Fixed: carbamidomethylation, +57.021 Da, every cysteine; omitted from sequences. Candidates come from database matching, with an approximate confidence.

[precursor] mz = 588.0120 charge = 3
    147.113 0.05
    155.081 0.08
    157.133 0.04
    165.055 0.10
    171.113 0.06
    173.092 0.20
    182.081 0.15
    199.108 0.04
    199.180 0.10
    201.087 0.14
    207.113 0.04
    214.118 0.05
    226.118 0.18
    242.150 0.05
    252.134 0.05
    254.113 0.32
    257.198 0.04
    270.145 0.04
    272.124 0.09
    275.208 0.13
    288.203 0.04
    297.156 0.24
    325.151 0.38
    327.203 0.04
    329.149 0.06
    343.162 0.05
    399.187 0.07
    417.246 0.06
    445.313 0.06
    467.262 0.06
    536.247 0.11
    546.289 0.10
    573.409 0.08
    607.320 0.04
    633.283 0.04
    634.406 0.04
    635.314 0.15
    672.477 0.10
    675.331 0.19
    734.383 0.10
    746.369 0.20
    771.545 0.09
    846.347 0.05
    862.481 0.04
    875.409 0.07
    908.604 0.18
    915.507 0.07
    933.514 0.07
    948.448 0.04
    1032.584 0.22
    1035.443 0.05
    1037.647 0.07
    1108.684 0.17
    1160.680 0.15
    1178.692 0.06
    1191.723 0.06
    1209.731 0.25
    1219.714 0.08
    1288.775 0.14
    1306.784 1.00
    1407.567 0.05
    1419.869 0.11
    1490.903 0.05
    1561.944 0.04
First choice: EAAALPTAEHVVKAVKK
Match probability: 0.99
Other contenders: none
Modifications: none | Calculated mass: 1761.0149 Da | Cleavages seen: 14 of 16 | From protein: Pyruvate dehydrogenase E1 component subunit beta, mitochondrial (pdhb-1, O44451) | Location: 331-347 | Taxon: Caenorhabditis elegans
Fragment matches: 1306.78 = y_12, 325.15 = b_4-H2O, 254.11 = b_3-H2O, 1209.73 = y_11, 173.09 = a_2, 908.60 = y_8, 1108.68 = y_10, 635.31 = int. PTAEHV, 201.09 = b_2, 1288.78 = y_12-H2O, 275.21 = y_2, 1419.87 = y_13, 536.25 = int. PTAEH, 672.48 = y_6, 771.55 = y_7, 272.12 = b_3, 573.41 = y_5, 1037.65 = y_9, 399.19 = int. PTAE, 1191.72 = y_11-H2O, 171.11 = int. AV, 445.31 = y_4, 343.16 = b_4, 147.11 = y_1, 1490.90 = y_14, 252.13 = int. PTA-H2O, 214.12 = int. AAA, 1561.94 = y_15, 257.20 = y_2-H2O, 199.11 = int. PT, 327.20 = int. AAAL, 270.15 = int. PTA

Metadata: Organism of origin: Caenorhabditis elegans. Experimental condition: strain: syp-4::ha(ie29); gfp::cosa-1(meIs8); genotype: HA-tagged SYP-4, GFP-tagged COSA-1; material: meiotic nuclei from germline; time: young adult (48 hours after L1); medium: peptone-enriched nematode growth medium with E. coli OP50; treatment: bait: anti-HA antibody (SYP-4::HA); extract: anti-HA immunoprecipitation, in-gel digestion. Proteins were cut into peptides with chymotrypsin.